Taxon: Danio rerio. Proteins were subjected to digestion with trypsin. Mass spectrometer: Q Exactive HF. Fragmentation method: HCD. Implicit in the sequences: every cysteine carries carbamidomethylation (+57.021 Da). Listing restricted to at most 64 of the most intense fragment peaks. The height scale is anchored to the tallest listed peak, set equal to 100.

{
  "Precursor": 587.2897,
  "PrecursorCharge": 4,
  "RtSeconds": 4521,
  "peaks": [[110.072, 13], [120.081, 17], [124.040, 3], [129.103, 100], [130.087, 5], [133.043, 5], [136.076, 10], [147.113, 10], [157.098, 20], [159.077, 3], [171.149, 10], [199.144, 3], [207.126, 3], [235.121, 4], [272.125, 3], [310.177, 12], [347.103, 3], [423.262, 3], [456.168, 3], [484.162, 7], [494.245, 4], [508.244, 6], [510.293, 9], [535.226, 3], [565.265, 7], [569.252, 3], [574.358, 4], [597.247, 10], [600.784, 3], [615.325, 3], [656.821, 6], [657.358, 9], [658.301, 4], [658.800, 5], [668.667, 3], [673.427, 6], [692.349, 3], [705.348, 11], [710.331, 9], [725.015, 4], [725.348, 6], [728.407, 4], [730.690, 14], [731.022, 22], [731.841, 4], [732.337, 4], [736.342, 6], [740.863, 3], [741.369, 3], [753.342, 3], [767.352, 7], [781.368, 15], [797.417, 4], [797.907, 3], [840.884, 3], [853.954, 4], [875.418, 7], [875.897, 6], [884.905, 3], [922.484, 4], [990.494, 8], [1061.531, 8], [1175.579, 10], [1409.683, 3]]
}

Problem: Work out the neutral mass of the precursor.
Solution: 2345.130 Da, the result of (m/z minus 1.00728) times 4.

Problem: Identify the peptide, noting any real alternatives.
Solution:
1) GVDACHLLAPHNADFAFSLYK, 0.99

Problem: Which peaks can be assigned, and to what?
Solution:
mz,ion
110.07,immonium H
120.08,immonium F
129.10,a2
130.09,y1-NH3
133.04,immonium C(cam)
136.08,immonium Y
147.11,y1
157.10,b2
207.13,PH-CO internal
235.12,PH internal
272.13,b3
310.18,y2
347.10,DAC internal
423.26,y3
484.16,DACH internal
494.25,y13^3
510.29,y4
535.23,PHNAD internal
615.33,y16^3
656.82,y11^2
657.36,y5
668.67,y17^3
692.35,y18^3
705.35,y12^2
728.41,y6
730.69,y19^3
731.02,y19^3+i
736.34,b14^2
740.86,y13^2
741.37,y13^2+i
753.34,b7
797.42,y14^2
853.95,y15^2
922.48,y16^2
990.49,y8
1061.53,y9
1175.58,y10
1409.68,y12

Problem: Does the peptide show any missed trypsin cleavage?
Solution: No site was missed.

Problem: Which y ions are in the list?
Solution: y1, y2, y3, y4, y5, y6, y8, y9, y10, y11, y12, y13, y14, y15, y16, y17, y18 and y19.